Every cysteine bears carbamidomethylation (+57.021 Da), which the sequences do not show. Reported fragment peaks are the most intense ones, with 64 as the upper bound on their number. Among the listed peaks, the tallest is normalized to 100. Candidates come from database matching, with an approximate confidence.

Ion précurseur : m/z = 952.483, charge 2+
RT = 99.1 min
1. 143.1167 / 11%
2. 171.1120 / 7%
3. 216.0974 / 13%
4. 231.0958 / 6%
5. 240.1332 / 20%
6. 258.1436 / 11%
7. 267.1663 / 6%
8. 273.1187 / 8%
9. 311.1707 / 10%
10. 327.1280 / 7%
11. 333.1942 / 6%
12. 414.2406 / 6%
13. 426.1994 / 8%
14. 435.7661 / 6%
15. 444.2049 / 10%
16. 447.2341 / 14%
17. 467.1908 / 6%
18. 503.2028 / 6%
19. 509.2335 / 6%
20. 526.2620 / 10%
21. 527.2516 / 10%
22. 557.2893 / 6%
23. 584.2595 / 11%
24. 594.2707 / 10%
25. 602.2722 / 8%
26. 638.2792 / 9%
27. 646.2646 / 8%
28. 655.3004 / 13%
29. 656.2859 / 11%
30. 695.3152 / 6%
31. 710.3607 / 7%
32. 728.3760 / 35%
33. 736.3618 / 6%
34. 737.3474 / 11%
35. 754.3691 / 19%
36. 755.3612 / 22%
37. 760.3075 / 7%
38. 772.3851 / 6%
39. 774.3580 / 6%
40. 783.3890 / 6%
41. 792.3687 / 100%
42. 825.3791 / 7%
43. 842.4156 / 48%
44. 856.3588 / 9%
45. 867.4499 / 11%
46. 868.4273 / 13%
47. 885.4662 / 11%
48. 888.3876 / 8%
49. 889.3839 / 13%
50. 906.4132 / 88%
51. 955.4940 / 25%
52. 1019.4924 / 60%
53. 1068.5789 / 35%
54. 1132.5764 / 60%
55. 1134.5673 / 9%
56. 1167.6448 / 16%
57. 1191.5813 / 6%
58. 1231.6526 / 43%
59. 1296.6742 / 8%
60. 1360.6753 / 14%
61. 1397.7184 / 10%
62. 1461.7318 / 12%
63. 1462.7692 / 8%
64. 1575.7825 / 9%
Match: GLSANTEVIINPTM[Oxidation]NWK
Match probability: 99%
Theoretical neutral mass: 1902.9509 Da; Backbone bonds with an ion: 14 of 16; From protein: Oxidoreductase (BATR1942_07305, A0ABN3Z8R7); Residues: 76-92; Stretches of unproven order: G1-L2, W16-K17
Peak annotations: {"a(2)": 143.1167, "b(2)": 171.1120, "int. NT": 216.0974, "int. TE": 231.0958, "b(3)-H2O": 240.1332, "b(3)": 258.1436, "int. SAN": 273.1187, "b(4)-H2O": 311.1707, "y(2)": 333.1942, "b(5)-NH3": 426.1994, "int. NTEV": 444.2049, "y(3)": 447.2341, "b(6)-H2O": 526.2620, "b(6)-NH3": 527.2516, "y(4)": 594.2707, "int. PTM[Oxidation]NW": 646.2646, "b(7)-H2O": 655.3004, "b(7)-NH3": 656.2859, "y(5)": 695.3152, "y(6)-CH4SO": 728.3760, "b(8)-H2O": 754.3691, "b(8)-NH3": 755.3612, "b(8)": 772.3851, "y(6)-H2O": 774.3580, "y(6)": 792.3687, "y(7)-CH4SO": 842.4156, "b(9)-H2O": 867.4499, "b(9)-NH3": 868.4273, "b(9)": 885.4662, "y(7)-H2O": 888.3876, "y(7)-NH3": 889.3839, "y(7)": 906.4132, "y(8)-CH4SO": 955.4940, "y(8)": 1019.4924, "y(9)-CH4SO": 1068.5789, "y(9)": 1132.5764, "y(10)-CH4SO": 1167.6448, "y(10)": 1231.6526, "y(11)": 1360.6753, "y(12)": 1461.7318, "y(13)": 1575.7825}

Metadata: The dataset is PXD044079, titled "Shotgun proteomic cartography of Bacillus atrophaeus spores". The sample under study is from Bacillus atrophaeus ATCC 9372. Sample details: strain: ATCC 9372; material: spores; extract: SDS-PAGE single band, trypsin digest. Proteolytic enzyme: trypsin. Which instrument? Q Exactive HF.